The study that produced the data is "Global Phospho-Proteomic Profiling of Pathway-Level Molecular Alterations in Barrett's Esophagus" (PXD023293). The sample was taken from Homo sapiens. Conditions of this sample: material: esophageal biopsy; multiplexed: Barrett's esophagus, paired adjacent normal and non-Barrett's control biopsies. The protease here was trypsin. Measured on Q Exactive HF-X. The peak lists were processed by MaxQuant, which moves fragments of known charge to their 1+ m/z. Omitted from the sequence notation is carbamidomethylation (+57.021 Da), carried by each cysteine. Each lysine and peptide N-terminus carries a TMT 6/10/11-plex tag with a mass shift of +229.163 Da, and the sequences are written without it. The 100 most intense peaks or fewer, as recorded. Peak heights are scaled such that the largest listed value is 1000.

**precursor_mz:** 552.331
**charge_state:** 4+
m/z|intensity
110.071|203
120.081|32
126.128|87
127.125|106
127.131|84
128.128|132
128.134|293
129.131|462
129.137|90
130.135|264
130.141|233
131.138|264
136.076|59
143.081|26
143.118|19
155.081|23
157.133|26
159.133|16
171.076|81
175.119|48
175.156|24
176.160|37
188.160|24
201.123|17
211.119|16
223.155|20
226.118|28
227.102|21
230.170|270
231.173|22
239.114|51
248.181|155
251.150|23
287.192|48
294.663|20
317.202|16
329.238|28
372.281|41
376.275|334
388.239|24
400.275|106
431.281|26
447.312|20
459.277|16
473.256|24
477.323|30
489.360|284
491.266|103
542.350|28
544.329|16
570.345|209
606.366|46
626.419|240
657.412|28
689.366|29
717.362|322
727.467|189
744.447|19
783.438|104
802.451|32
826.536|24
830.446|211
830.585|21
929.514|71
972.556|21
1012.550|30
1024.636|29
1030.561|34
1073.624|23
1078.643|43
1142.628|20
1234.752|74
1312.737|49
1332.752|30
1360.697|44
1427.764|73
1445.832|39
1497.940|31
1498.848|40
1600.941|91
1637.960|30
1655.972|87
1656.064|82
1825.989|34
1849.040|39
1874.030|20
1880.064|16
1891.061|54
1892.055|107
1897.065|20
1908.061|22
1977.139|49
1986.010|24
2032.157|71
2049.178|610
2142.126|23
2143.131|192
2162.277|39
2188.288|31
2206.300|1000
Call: GTVGSILDRKDETK
Confidence: probable
Other contenders: none
Cleavages seen: 9 of 13
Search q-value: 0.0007
Organism: Homo sapiens
Stretches of unproven order: V3-G4, S5-I6, L7-D8, K10-D11
Labelled peaks:
parent	2206.300
reporter	129.131
y1	376.275
reporter	128.134
cleaved tag	230.170
reporter	131.138
reporter	130.135
reporter	130.141
reporter	128.128
reporter	127.125
b11	1600.941
reporter	129.137
reporter	126.128
reporter	127.131
y6	1234.752
b1	287.192
y3	606.366
y5	1078.643
y8-NH3	1445.832
y2	477.323
y7-NH3	1332.752
b2	388.239
cleaved tag iso1	231.173
b8	972.556
b6	744.447
b4	544.329